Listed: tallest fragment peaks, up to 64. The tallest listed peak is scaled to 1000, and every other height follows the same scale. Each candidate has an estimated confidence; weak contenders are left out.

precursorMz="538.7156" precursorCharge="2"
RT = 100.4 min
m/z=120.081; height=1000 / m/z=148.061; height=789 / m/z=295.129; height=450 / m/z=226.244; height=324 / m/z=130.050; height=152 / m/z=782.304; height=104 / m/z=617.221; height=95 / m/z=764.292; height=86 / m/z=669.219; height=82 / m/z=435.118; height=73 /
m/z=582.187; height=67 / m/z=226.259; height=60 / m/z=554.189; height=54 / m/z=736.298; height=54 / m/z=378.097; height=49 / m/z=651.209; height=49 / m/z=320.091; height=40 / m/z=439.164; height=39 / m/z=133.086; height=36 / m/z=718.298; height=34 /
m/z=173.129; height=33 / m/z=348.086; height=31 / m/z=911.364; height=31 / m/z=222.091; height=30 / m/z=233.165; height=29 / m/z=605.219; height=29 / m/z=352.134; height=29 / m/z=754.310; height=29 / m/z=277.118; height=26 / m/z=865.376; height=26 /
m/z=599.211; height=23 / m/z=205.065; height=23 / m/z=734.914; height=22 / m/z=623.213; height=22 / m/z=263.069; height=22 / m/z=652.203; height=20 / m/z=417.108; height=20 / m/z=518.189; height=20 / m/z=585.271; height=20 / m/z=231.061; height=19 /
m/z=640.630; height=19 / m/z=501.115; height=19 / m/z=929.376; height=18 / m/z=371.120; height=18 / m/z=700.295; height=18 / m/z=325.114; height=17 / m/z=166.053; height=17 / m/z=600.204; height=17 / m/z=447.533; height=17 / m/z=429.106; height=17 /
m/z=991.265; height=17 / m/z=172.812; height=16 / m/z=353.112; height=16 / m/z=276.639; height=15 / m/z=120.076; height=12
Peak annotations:
120.081,imm F
130.050,y1-H2O
148.061,y1
205.065,internal-M(+15.99)G
231.061,b2
263.069,internal-DM(+15.99)
277.118,y2-H2O
295.129,y2
320.091,internal-DM(+15.99)G
352.134,internal-M(+15.99)GF
371.120,b4-CH4SO
378.097,b3
417.108,b4-H2O
435.118,b4
439.164,internal-M(+15.99)GFS
518.189,b5-CH4SO
554.189,a5
582.187,b5
605.219,b6-CH4SO
651.209,b6-H2O
669.219,b6
754.310,a7
764.292,b7-H2O
782.304,b7
865.376,b8-CH4SO
911.364,b8-H2O
929.376,b8
Putative peptide: DDM(+15.99)GFSLFE (prob. 0.99)
Mods: oxidation on M3; Chemical formula: C47H65N9O18S; Share of listed intensity explained: 76%; Cleavages seen: 7 of 8; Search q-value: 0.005; Specificity: one end was not made by the enzyme

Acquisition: The biological material was derived from Arabidopsis thaliana. Experimental condition: strain: Col-0; genotype: wild type; material: root; treatment: abscisic acid (ABA); dose: 50 µM; time: 0 min; extract: phosphopeptide enrichment (HAMMOC). The digesting enzyme was trypsin. Recorded with HCD fragmentation (instrument: Q Exactive).